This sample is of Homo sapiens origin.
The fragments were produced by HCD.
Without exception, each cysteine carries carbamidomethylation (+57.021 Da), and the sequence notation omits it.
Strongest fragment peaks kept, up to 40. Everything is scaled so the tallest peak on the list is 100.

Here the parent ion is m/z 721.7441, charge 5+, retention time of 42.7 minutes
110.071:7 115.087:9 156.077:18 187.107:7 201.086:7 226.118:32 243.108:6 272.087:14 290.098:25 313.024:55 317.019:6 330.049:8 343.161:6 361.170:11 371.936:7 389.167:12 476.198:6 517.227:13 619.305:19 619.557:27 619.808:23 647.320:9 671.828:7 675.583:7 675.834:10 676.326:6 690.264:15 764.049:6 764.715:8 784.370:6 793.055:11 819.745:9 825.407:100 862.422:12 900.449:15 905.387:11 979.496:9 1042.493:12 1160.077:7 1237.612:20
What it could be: {"SSDVSSLNDPQPSGNLRPPQEEEEVKHLGYASH picked at isotope +1": "probable, 85%", "other": "outside chance, 15%"}
PTMs: none
Calculated monoisotopic mass: 3602.6873 Da
Share of listed intensity explained: 55%
Bond coverage: 12 of 32
Source protein: Interleukin-20 receptor subunit alpha (IL20RA, Q9UHF4)
Protein's organism: Homo sapiens
Observed mass: 3603.684 Da (M+1 peak)
Residues whose order the peaks leave open: S1-D3, S6-L7, N8-D9, P10-Q11, G14-K26, L28-A31
What each peak is: 156.077 = y1, 243.108 = y2, 647.320 = y6, 784.370 = y7, 764.049 = y20^3, 793.055 = y21^3, 1237.612 = y22^2, 825.407 = y22^3, 900.449 = y24^3, 290.098 = b3, 389.167 = b4, 476.198 = b5, 676.326 = b7, 905.387 = b9, 272.087 = b3-18, 361.170 = a4, 187.107 = int. VS, 226.118 = int. PQ, 343.161 = int. LND, 110.071 = imm H